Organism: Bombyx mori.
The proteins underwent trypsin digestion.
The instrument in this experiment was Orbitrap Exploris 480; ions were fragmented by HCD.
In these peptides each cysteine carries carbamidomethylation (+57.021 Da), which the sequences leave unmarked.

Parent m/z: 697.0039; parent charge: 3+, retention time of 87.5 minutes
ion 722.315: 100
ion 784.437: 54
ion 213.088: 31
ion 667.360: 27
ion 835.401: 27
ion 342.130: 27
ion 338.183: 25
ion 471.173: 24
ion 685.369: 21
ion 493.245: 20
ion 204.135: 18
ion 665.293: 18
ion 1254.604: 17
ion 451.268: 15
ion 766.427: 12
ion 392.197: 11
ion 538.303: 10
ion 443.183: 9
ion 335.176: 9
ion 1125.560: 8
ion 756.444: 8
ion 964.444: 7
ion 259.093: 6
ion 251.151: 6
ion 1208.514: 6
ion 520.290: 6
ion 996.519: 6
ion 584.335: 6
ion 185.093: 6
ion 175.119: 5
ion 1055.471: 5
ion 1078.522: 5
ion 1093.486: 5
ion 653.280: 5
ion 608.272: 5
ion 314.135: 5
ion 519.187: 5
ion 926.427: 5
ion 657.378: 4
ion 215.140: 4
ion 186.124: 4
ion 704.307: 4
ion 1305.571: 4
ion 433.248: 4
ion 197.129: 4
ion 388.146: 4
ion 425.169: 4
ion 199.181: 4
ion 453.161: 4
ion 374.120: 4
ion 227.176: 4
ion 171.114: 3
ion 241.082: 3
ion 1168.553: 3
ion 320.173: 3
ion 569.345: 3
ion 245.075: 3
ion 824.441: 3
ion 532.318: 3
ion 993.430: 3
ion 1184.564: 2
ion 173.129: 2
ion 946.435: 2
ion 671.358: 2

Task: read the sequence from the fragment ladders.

For precursor m/z 697.0039 and charge 3+: neutral mass 2087.990 Da.

In the y series, reading runs from the C-terminus and begins at water plus a proton (19.018):
y2 204.135: +185.117 = possibly G + K
y3 335.176: +131.041 = M
y4 392.197: +57.021 = G
y5 493.245: +101.048 = T
y6 608.272: +115.027 = D
y7 665.293: +57.021 = G
y8 722.315: +57.022 = G
y9 835.401: +113.086 = L/I
y10 964.444: +129.043 = E
y11 1093.486: +129.042 = E
y12 1208.514: +115.028 = D
y13 1305.571: +97.057 = P
Whole peptide (MH+) minus the last y ion: 783.43 = unidentified residues

b ladder, read from the N-terminal end, beginning with a proton (1.007):
b(n) 338.183: +337.176 = unidentified residues
b(n) 451.268: +113.085 = L/I
b(n) 538.303: +87.035 = S
b(n) 685.369: +147.066 = F
b(n) 784.437: +99.068 = V
b(n) 996.519: +212.082 = possibly D + P
b(n) 1125.560: +129.041 = E
b(n) 1254.604: +129.044 = E

From these steps alone: <gap 337.176>LSFVPDEELGGDTGM<gap 185.117>. Read L as L or I.

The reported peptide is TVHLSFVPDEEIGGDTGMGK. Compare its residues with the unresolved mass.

337.176 Da is TVH, whose residues add up to 337.175.
185.117 Da is GK, whose residues add up to 185.116.
Calculated mass 2087.983 Da; observed 2087.990 Da.

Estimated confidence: near certain
Assigned peaks:
| m/z | ion |
|---|---|
| 171.11 | int IG |
| 173.13 | a2 |
| 185.09 | int PD-CO |
| 186.12 | y2-H2O |
| 197.13 | int VP |
| 204.14 | y2 |
| 213.09 | int PD |
| 241.08 | int EE-H2O |
| 251.15 | int HL |
| 259.09 | int EE |
| 320.17 | b3-H2O |
| 335.18 | y3 |
| 338.18 | b3 |
| 342.13 | int PDE |
| 374.12 | int DEE |
| 392.20 | y4 |
| 451.27 | b4 |
| 471.17 | int PDEE |
| 493.25 | y5 |
| 520.29 | b5-H2O |
| 538.30 | b5 |
| 608.27 | y6 |
| 657.38 | a6 |
| 665.29 | y7 |
| 667.36 | b6-H2O |
| 685.37 | b6 |
| 704.31 | y8-H2O |
| 722.32 | y8 |
| 756.44 | a7 |
| 766.43 | b7-H2O |
| 784.44 | b7 |
| 835.40 | y9 |
| 946.44 | y10-H2O |
| 964.44 | y10 |
| 996.52 | b9 |
| 1093.49 | y11 |
| 1125.56 | b10 |
| 1208.51 | y12 |
| 1254.60 | b11 |
| 1305.57 | y13 |